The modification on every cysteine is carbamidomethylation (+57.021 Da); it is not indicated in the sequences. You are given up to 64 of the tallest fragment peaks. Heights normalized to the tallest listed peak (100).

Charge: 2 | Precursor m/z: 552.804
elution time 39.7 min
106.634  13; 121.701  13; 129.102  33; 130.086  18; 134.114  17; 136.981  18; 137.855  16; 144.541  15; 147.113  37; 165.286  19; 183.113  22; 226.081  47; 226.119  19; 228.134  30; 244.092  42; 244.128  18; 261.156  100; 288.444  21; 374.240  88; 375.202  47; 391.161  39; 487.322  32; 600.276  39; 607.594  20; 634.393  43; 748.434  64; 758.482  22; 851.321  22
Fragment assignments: y1 +K 147.113, y2 +N 261.156, y3 +L 374.240, y4 +L 487.322, y5 +F 634.393, y6 +N 748.434, b2 +EN 244.092, y1-H2O 129.102, y1-NH3 130.086, y2-NH3 244.128, b2-H2O 226.081, b5-H2O 600.276, internal NL 228.134, internal LNF 375.202
Interpretation: ENLNFLLNK (0.99)
Explained intensity: 70%; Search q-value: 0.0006; Species: Flavobacterium johnsoniae; Measured neutral mass: 1103.593 Da

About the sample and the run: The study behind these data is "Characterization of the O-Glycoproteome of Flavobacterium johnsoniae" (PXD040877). This sample is of Flavobacterium johnsoniae UW101 origin. Recorded for this sample: strain: UW101; extract: SDS-PAGE gel bands, trypsin digest. Enzyme: trypsin. Instrument: Orbitrap Fusion Lumos.